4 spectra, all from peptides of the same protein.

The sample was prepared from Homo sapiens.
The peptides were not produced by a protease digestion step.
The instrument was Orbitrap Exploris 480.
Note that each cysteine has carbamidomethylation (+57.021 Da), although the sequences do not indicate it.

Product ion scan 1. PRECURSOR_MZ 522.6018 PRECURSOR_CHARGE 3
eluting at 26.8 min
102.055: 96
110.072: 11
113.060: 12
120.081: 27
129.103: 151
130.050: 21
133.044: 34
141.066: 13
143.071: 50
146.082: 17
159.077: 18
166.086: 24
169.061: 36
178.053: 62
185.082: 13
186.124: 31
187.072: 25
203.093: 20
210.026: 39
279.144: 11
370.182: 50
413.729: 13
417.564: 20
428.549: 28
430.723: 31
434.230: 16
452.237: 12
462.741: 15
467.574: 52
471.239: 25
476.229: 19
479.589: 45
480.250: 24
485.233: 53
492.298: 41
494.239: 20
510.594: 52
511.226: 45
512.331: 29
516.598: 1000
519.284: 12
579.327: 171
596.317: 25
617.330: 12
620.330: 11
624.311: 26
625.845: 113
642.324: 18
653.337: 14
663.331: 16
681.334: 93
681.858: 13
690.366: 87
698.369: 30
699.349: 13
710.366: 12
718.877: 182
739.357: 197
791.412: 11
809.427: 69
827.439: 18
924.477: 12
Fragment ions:
mz,ion
102.06,a1
120.08,Imm-F
133.04,Imm-C(cam)
159.08,a2
166.09,y1
169.06,b2-H2O
186.12,GK internal
187.07,b2
370.18,y6^2
417.56,y11^3
434.23,y7^2
462.74,y8^2
479.59,y13^3
485.23,b9-H2O^2
492.30,y4
494.24,b9^2
511.23,b5-H2O
516.60,precursor-H2O^3
519.28,y9^2
579.33,y5
617.33,y11-NH3^2
624.31,b6-H2O
625.85,y11^2
642.32,b6
681.33,b7-H2O
681.86,y12-NH3^2
690.37,y12^2
699.35,b7
710.37,y13-NH3^2
718.88,y13^2
739.36,y6
809.43,b8-H2O
827.44,b8
924.48,y8
Candidates, best first:
- EGEGRLGKCSARVF (0.99)

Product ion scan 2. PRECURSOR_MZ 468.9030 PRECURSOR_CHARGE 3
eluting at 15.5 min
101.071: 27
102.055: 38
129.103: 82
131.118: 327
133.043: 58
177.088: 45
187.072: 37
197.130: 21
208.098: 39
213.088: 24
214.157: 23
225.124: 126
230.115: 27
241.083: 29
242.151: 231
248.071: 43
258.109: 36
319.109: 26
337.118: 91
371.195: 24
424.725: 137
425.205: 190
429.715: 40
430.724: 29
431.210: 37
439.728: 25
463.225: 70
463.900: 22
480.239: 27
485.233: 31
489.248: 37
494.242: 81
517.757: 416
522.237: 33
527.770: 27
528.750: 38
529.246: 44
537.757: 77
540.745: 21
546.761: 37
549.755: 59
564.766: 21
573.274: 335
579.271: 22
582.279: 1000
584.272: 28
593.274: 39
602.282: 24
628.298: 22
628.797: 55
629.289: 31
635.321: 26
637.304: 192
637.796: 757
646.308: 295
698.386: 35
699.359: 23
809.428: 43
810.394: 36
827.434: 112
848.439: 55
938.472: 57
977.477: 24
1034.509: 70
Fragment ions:
mz,ion
101.07,Imm-Q
102.06,Imm-E
133.04,Imm-C(cam)
177.09,y2
187.07,EG internal
214.16,a2
225.12,b2-NH3
230.12,QE-CO internal
242.15,b2
248.07,CS internal
258.11,QE internal
319.11,y3-H2O
337.12,y3
371.20,b3
424.73,y8^2
431.21,y12^3
463.23,precursor-NH3^3
480.24,y9-H2O^2
489.25,y9^2
517.76,y10^2
522.24,y5
573.27,y11-H2O^2
582.28,y11^2
635.32,y6
637.30,y12-H2O^2
637.80,y12-NH3^2
646.31,y12^2
848.44,y8
977.48,y9
1034.51,y10
Candidates, best first:
- LQEGEGRLGKCSA (0.99)

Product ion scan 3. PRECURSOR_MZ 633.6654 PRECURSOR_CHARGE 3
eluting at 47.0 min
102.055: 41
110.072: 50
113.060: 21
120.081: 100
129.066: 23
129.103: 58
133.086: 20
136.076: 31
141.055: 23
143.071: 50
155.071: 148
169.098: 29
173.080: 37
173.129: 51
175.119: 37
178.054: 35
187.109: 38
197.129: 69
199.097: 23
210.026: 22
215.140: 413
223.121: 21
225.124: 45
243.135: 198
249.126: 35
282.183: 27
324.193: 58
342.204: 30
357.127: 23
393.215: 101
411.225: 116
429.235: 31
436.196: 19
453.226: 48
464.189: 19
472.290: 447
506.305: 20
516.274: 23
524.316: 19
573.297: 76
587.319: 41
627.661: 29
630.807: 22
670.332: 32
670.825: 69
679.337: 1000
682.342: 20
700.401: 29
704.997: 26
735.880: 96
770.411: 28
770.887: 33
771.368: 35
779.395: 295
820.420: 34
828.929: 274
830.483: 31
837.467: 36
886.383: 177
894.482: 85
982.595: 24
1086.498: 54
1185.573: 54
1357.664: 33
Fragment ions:
mz,ion
102.06,a1
110.07,Imm-H
169.10,VS-H2O internal
175.12,y1
187.11,VS internal
215.14,a2
225.12,b2-H2O
243.14,b2
324.19,b3-H2O
342.20,b3
411.23,b4-H2O
429.24,b4
464.19,PDNH internal
472.29,y4
516.27,y9^2
573.30,y10^2
587.32,y5
627.66,precursor-H2O^3
630.81,y11^2
670.33,y12-H2O^2
670.83,y12-NH3^2
679.34,y12^2
700.40,y6
735.88,y13^2
770.89,y14-NH3^2
779.40,y14^2
828.93,y15^2
837.47,y7
894.48,y8
1357.66,y12
Candidates, best first:
- EIVSIPDNHGHIDPSLR (0.99)

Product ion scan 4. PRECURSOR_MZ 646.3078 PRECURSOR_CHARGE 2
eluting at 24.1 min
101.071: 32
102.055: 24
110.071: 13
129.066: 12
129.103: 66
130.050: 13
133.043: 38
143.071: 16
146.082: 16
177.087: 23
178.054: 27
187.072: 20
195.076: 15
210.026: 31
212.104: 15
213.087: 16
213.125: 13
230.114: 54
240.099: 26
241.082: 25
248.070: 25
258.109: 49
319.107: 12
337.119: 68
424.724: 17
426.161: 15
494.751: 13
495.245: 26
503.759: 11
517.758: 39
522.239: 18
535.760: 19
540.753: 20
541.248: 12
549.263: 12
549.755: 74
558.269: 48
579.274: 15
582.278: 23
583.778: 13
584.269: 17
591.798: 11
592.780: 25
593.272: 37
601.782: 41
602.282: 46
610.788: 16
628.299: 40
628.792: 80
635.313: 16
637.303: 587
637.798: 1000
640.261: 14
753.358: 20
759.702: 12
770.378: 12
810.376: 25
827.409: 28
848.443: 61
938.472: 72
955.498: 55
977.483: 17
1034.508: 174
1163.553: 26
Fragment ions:
mz,ion
101.07,a1
102.06,Imm-E
133.04,Imm-C(cam)
177.09,y2
187.07,EG internal
230.11,a2
240.10,b2-H2O
241.08,b2-NH3
248.07,CS internal
258.11,b2
319.11,y3-H2O
337.12,y3
424.72,y8^2
426.16,b4-H2O
517.76,y10^2
522.24,y5
549.26,b10-H2O^2
549.76,b10-NH3^2
558.27,b10^2
582.28,y11^2
592.78,b11-H2O^2
593.27,b11-NH3^2
601.78,b11^2
602.28,b11^2 13C
635.31,y6
637.30,precursor-H2O^2
637.80,precursor-NH3^2
640.26,b6-NH3
753.36,b7-NH3
770.38,b7
810.38,b8-NH3
827.41,b8
848.44,y8
938.47,b9-NH3
955.50,b9
977.48,y9
1034.51,y10
1163.55,y11
Candidates, best first:
- QEGEGRLGKCSA (0.99)

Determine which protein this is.
Retinoic acid receptor responder protein 1 (RARRES1, P49788).

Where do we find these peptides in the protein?
LQEGEGRLGKCSA (116-128), QEGEGRLGKCSA (117-128), EGEGRLGKCSARVF (118-131), EIVSIPDNHGHIDPSLR (173-189).

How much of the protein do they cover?
Coverage = 33/294 residues = 11%.